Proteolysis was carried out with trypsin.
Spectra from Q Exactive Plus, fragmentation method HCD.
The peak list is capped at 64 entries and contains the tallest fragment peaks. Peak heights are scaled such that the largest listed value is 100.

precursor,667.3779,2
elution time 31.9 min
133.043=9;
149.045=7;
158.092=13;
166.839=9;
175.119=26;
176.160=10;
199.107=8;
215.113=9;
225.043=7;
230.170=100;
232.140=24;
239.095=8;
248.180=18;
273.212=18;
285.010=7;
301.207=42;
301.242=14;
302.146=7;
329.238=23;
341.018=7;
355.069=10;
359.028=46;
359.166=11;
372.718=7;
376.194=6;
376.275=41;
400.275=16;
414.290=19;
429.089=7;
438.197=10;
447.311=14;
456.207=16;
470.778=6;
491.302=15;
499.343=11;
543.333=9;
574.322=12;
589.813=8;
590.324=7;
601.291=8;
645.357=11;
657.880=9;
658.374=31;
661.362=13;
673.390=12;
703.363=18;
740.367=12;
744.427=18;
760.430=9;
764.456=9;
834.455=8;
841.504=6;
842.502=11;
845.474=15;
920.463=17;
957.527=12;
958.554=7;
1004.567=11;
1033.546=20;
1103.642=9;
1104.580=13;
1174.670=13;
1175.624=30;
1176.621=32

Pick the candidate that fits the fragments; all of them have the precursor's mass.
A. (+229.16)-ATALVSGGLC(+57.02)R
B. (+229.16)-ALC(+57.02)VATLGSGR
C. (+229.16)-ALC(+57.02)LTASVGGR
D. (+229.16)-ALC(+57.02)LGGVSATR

(B)

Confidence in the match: 0.99
Explained peaks:
m/z 175.119: y1 +R
m/z 232.140: y2 +G
m/z 376.194: y4 +GS
m/z 590.324: y6 +TL
m/z 661.362: y7 +A
m/z 760.430: y8 +V
m/z 920.463: y9 +C(+57.02)
m/z 1033.546: y10 +L
m/z 301.207: b1 +(+229.16)-A
m/z 414.290: b2 +L
m/z 574.322: b3 +C(+57.02)
m/z 673.390: b4 +V
m/z 744.427: b5 +A
m/z 845.474: b6 +T
m/z 958.554: b7 +L
m/z 158.092: y1-NH3
m/z 215.113: y2-NH3
m/z 302.146: y3-NH3
m/z 359.166: y4-NH3
m/z 273.212: a1
m/z 658.374: precursor-H2O^2
m/z 133.043: Imm-C(cam)
m/z 230.170: cleaved tag